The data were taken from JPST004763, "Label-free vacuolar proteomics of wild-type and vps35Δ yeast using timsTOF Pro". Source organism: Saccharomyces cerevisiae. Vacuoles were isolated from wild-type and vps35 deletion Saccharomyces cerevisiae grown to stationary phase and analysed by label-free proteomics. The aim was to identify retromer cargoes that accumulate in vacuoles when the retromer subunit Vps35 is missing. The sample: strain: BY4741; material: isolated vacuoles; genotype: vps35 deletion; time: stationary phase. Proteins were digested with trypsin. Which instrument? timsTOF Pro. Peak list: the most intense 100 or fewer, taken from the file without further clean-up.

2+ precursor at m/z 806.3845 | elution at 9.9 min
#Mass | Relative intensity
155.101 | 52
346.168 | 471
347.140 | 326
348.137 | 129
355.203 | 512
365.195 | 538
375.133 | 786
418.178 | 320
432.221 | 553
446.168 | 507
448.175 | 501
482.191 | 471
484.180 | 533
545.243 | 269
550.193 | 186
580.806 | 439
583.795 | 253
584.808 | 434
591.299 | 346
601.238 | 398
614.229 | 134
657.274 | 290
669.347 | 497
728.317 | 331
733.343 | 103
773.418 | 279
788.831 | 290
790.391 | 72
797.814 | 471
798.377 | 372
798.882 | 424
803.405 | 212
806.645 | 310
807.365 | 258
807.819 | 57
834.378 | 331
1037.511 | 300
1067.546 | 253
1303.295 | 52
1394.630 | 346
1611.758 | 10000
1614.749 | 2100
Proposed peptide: C[Carbamidomethyl]DVAVNYAGGLHHAK, good, 90%
Elemental formula: C69H106N22O21S | Monoisotopic mass: 1610.7624 Da | Error: -4.9 ppm | Share of listed intensity explained: 15% | Cleavages seen: 6 of 14 | Protein match: Histone deacetylase RPD3 (RPD3, P32561) | Stretches of unproven order: C1-V3, N6-H12
Assignments: 355.20: y3 | 1067.55: y10 | 375.13: b3 | 446.17: b4 | 545.24: b5 | 1394.63: b13 | 733.34: b14(2+) | 773.42: y8-17 | 347.14: a3 | 418.18: a4